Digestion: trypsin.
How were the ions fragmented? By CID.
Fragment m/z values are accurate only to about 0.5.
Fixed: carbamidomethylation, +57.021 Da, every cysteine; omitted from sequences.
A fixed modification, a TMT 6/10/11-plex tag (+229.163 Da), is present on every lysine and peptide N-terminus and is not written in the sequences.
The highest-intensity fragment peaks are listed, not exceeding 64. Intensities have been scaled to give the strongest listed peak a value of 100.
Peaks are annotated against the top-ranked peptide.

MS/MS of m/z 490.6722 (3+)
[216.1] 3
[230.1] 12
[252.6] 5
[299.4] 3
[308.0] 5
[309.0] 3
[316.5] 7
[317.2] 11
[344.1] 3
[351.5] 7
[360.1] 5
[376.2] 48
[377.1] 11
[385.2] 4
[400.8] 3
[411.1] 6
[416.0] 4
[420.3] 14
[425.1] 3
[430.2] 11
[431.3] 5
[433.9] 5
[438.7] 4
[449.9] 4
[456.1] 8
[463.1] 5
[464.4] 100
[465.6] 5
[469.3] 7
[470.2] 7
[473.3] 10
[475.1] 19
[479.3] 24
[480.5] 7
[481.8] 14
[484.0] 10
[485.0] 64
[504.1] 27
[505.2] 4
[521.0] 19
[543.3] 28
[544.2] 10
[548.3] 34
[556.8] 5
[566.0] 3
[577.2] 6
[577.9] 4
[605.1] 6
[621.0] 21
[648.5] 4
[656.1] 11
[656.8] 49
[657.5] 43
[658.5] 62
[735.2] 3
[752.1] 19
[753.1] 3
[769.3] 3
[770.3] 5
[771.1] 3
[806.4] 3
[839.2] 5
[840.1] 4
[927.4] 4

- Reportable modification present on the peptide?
  None to report.

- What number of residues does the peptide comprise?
  Residue count: 7.

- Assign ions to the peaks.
  - 317.2: b1
- 376.2: y1
- 377.1: y1 13C
- 430.2: b2
- 464.4: y4++
- 485.0: precursor-H2O+++
- 521.0: y5++
- 543.3: b3
- 544.2: b3 13C
- 548.3: b6++

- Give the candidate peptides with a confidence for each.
  SLLPPKK
Assignment confidence: 0.95
Runners-up: n/a

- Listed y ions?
  y1, y4 and y5.